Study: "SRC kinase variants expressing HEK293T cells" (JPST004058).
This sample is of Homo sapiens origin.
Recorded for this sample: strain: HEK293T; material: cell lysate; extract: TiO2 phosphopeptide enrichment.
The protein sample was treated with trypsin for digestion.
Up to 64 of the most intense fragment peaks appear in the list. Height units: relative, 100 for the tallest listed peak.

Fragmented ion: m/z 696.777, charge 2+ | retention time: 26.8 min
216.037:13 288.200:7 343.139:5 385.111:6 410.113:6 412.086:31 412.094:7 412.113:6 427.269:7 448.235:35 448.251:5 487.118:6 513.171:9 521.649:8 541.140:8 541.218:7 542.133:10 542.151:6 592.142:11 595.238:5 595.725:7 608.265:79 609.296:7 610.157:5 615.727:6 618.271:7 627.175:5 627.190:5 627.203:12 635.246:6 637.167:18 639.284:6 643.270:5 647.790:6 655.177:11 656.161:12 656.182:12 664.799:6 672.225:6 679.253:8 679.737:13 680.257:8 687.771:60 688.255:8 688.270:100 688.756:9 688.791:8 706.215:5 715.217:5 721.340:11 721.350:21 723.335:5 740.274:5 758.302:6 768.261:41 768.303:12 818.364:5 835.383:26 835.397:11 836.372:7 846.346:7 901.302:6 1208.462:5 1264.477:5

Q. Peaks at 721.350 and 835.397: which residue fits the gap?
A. The gap amounts to 114.047; the matching residue is asparagine (N) at residue mass 114.043.

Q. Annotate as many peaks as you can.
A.
ion	m/z
parent-H2O^2 iso1	688.270
y4	608.265
parent-H2O^2	687.771
b6-NH3	768.261
y3	448.235
y5	721.350
b5-NH3	655.177
y6	835.397
parent-NH3^2 iso1	688.756
b4-NH3	541.140
parent-NH3^2	688.255
y8-NH3^2	595.725
y2	288.200
b3-NH3	412.094
parent-H3PO4^2	647.790
y9	1264.477
y8-H2O^2	595.238
y6-NH3	818.364

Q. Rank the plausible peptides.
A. QGY[+79.9663]ENLC[+57.0215]C[+57.0215]LR
Assignment confidence: 99%